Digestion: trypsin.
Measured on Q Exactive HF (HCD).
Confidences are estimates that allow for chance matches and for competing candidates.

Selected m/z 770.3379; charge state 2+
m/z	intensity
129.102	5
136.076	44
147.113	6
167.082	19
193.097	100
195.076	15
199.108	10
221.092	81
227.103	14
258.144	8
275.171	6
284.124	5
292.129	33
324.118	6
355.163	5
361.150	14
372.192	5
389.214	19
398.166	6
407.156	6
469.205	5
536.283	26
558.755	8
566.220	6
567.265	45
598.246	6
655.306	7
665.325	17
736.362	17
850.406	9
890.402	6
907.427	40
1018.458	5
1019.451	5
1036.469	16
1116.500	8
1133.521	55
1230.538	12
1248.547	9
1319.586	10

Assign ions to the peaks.
ion	m/z
y1-H2O+	129.102
immonium Y	136.076
y1+	147.113
a2+	193.097
internal-PE-CO	199.108
b2+	221.092
internal-PE	227.103
y2-NH3+	258.144
y2+	275.171
internal-AS(fo)P	284.124
b3+	292.129
y3-NH3+	372.192
y3+	389.214
internal-PEGN	398.166
b4+	407.156
internal-PEGNA	469.205
y4+	536.283
y10-NH3++	558.755
y10++	567.265
internal-PEGNAE	598.246
y5+	665.325
y6+	736.362
y7+	850.406
y8-NH3+	890.402
y8+	907.427
y9-H2O+	1018.458
y9-NH3+	1019.451
y9+	1036.469
y10-NH3+	1116.500
y10+	1133.521
y11-H2O+	1230.538
y11+	1248.547
y12+	1319.586

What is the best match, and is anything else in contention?
1) GYAS(fo)PEGNAEFNQK (good, 90%)

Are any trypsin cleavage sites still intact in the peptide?
There are none.

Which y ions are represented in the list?
y1, y2, y3, y4, y5, y6, y7, y8, y9, y10, y11 and y12.

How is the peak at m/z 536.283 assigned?
The signal at m/z 536.283 corresponds to y4+, namely the last 4 residues (FNQK), charge 1+.